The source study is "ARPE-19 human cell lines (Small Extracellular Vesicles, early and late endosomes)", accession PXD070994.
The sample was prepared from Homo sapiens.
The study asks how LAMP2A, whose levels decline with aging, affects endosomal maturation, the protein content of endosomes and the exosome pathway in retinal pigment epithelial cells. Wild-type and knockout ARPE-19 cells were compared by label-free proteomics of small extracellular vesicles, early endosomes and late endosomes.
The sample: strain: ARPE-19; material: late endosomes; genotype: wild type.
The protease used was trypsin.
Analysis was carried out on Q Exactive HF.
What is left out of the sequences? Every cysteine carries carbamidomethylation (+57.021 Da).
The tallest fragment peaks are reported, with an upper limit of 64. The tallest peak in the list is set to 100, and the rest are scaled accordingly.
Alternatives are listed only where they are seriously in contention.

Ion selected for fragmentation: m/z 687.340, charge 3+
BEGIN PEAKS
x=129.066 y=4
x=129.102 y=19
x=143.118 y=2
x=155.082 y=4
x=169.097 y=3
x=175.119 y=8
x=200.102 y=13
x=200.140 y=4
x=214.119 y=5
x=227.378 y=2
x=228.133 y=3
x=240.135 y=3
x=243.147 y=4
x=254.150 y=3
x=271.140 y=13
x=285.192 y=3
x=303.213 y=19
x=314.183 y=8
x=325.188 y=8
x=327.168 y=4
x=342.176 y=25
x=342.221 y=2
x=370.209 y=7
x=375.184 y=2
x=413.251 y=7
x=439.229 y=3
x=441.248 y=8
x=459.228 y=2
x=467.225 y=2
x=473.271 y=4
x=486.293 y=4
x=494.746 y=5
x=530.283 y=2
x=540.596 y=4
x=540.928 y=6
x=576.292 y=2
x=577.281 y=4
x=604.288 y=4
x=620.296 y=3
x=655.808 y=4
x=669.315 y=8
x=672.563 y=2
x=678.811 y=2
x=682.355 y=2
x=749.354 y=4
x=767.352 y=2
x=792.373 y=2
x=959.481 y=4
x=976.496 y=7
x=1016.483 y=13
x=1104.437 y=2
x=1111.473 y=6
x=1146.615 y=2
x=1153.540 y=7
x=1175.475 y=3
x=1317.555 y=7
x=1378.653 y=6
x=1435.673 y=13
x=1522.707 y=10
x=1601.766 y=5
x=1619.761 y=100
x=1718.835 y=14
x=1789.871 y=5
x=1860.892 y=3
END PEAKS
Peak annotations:
  129.066 b2
  155.082 int GP
  175.119 y1
  200.102 b3
  214.119 int AAA
  243.147 a4
  271.140 b4
  303.213 y2
  314.183 a5
  342.176 b5
  413.251 a6
  441.248 b6
  467.225 int PSGPGA
  577.281 y13 2+
  604.288 y14-NH3 2+
  682.355 b9
  1016.483 y12
  1153.540 y13
  1378.653 y16
  1435.673 y17
  1522.707 y18
  1601.766 y19-H2O
  1619.761 y19
  1718.835 y20
  1789.871 y21
  1860.892 y22
Ranking:
#1 GAAAAVPSGPGAHGGGGGGGAQDKR	high
Intensity explained: 67%
Bond coverage: 12 of 24
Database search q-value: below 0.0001
Organism: Homo sapiens
Observed mass: 2058.998 Da